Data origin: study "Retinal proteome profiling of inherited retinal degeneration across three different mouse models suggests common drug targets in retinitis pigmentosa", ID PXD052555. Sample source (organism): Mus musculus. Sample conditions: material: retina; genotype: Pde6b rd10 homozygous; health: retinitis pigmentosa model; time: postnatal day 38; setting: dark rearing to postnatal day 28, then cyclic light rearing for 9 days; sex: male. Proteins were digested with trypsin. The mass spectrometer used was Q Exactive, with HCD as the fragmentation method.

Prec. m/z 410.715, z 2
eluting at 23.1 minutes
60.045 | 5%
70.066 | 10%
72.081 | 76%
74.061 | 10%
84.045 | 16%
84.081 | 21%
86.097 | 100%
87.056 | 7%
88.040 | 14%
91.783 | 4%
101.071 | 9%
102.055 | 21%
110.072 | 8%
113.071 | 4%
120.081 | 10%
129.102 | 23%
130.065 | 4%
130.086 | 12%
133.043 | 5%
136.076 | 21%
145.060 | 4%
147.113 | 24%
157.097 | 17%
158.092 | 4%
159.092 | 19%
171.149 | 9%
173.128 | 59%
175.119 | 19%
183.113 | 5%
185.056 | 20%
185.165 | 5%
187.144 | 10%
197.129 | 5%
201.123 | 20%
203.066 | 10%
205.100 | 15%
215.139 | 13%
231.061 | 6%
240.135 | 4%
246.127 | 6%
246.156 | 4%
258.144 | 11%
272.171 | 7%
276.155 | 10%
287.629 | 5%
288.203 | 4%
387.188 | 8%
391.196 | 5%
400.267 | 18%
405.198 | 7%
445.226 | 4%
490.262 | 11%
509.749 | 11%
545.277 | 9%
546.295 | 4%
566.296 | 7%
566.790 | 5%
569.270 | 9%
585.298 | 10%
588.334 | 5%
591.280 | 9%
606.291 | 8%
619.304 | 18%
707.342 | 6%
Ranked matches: {"TMQALEK": "likely, 65%"}
Neutral mass: 819.415 Da
Annotated peaks: {"a1+": 74.061, "imm(E-H2O)": 84.045, "imm(K-NH3)": 84.081, "imm(L/I)": 86.097, "imm(Q)": 101.071, "imm(E)": 102.055, "y1-H2O+": 129.102, "y1-NH3+": 130.086, "y1+": 147.113, "a2+": 205.100, "y2-H2O+": 258.144, "y2+": 276.155, "b5+": 545.277, "y5+": 588.334}